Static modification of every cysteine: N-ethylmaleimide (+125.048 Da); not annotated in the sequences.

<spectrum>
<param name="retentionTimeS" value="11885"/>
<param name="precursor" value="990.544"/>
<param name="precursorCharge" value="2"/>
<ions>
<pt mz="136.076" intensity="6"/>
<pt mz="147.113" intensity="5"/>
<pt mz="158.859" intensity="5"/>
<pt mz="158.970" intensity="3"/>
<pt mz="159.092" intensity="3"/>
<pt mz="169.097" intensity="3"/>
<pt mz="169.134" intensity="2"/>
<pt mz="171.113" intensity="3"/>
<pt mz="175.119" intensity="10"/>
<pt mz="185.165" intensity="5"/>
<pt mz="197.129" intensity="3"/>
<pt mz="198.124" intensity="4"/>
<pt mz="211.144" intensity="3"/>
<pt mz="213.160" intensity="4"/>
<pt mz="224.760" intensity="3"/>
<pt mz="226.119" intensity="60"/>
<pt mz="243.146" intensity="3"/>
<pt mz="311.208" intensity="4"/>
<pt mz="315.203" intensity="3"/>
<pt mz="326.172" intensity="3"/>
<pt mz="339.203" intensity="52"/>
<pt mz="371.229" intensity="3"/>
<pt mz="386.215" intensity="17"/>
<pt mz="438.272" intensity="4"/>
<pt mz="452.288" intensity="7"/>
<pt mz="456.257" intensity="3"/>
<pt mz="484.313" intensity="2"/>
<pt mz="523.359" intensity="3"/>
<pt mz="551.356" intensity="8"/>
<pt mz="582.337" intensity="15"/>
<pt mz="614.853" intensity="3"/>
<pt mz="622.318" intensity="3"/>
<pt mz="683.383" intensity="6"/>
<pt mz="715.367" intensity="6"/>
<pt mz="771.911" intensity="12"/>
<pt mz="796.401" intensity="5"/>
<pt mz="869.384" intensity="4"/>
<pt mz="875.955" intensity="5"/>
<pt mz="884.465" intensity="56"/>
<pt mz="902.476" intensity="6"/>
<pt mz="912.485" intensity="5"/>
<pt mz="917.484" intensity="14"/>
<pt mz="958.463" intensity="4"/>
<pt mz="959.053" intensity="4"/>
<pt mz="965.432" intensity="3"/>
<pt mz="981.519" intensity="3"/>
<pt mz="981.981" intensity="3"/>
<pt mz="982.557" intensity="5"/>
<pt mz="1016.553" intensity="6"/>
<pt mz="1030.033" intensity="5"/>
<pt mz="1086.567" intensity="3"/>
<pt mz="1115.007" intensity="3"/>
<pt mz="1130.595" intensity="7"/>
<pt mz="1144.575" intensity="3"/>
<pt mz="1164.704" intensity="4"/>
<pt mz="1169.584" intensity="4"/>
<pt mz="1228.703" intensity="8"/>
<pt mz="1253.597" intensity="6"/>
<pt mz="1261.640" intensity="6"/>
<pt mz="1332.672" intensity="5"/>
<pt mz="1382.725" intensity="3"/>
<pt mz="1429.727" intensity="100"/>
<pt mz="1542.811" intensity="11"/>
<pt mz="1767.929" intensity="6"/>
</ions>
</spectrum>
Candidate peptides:
#1 LVPQLPAMNVSFTPVPNR | 99%
Modified residues: none
Formula: C90H146N24O24S
Backbone bonds with an ion: 12 of 17
Measured neutral mass: 1979.073 Da
Marked peaks: 169.097 int. PA, 169.134 int. VP-28, 175.119 y1, 185.165 a2, 197.129 int. VP, 198.124 int. PQ-28, 211.144 int. LP, 213.160 b2, 226.119 int. PQ, 339.203 int. PQL, 386.215 y3, 438.272 b4, 523.359 a5, 551.356 b5, 582.337 y5, 622.318 y11-18^2, 683.383 y6, 715.367 y13^2, 771.911 y14^2, 875.955 y16-17^2, 884.465 y16^2, 917.484 y8, 1016.553 y9, 1130.595 y10, 1261.640 y11, 1332.672 y12, 1429.727 y13, 1542.811 y14, 1767.929 y16

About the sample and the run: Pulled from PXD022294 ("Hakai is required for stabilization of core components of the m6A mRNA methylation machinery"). The sample material stems from Drosophila melanogaster. Digestion of the proteins employed trypsin. The peptide ions were fragmented by HCD; the mass spectrometer was Q Exactive Plus.